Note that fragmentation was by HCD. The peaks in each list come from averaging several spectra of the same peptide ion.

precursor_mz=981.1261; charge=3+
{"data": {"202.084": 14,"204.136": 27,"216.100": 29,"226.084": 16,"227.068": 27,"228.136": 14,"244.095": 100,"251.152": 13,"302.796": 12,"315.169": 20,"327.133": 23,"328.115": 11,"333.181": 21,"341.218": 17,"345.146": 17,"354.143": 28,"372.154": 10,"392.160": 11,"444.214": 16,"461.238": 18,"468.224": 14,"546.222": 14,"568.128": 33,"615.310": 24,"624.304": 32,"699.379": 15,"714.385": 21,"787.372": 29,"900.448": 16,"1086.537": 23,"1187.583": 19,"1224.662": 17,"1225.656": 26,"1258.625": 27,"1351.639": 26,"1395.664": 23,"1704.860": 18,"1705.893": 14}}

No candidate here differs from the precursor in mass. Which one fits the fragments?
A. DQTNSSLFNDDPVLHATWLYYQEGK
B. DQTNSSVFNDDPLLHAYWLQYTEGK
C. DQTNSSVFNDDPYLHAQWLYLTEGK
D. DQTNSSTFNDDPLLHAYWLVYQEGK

A: DQTNSSLFNDDPVLHATWLYYQEGK.

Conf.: 0.99
Explained peaks: 204.136 = y_2; 333.181 = y_3; 461.238 = y_4; 624.304 = y_5; 787.372 = y_6; 900.448 = y_7; 1086.537 = y_8; 1187.583 = y_9; 1258.625 = y_10; 1395.664 = y_11; 1704.860 = y_14; 244.095 = b_2; 345.146 = b_3; 546.222 = b_5; 315.169 = y_3-H2O; 444.214 = y_4-NH3; 226.084 = b_2-H2O; 227.068 = b_2-NH3; 327.133 = b_3-H2O; 328.115 = b_3-NH3; 216.100 = a_2; 202.084 = internal NS; 251.152 = internal LH